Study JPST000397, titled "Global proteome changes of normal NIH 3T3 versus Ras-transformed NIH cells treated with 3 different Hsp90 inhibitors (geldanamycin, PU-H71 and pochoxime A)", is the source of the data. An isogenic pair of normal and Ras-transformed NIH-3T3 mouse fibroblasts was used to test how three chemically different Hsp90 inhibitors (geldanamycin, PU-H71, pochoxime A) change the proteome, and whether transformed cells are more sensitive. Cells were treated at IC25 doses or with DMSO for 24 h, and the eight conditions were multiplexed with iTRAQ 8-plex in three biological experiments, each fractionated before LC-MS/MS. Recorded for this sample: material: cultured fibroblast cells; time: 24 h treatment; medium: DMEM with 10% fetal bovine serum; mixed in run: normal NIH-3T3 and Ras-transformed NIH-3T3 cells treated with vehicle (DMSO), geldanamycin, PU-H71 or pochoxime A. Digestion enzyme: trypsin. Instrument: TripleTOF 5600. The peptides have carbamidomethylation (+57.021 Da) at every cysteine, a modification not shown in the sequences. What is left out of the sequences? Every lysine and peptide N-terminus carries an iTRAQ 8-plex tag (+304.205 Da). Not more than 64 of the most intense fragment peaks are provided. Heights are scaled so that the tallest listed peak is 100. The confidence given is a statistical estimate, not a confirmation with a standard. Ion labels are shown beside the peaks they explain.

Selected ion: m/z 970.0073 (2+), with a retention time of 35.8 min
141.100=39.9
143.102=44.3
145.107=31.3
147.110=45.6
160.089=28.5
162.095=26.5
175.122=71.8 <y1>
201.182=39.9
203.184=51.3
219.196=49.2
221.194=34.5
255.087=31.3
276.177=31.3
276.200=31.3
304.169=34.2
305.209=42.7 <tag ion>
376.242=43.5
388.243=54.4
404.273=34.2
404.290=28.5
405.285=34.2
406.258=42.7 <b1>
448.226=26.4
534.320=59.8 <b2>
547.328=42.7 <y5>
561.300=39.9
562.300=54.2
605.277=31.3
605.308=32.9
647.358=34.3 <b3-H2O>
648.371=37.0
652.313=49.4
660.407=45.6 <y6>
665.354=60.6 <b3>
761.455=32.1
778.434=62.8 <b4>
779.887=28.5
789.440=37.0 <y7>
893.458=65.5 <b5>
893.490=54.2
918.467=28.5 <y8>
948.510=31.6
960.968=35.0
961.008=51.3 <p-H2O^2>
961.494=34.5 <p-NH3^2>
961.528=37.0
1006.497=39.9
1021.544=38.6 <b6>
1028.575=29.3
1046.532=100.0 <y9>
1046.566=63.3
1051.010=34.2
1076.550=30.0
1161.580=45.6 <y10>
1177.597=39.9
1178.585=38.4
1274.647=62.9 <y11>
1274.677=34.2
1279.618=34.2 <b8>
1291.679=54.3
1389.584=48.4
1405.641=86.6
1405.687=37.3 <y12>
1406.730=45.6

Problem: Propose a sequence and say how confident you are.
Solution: TQMLDQEELLASTR [confident]

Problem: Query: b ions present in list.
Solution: b1, b2, b3, b4, b5, b6 and b8.

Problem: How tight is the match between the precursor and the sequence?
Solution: The m/z should be 970.0090 in theory, so the error is -1.8 ppm.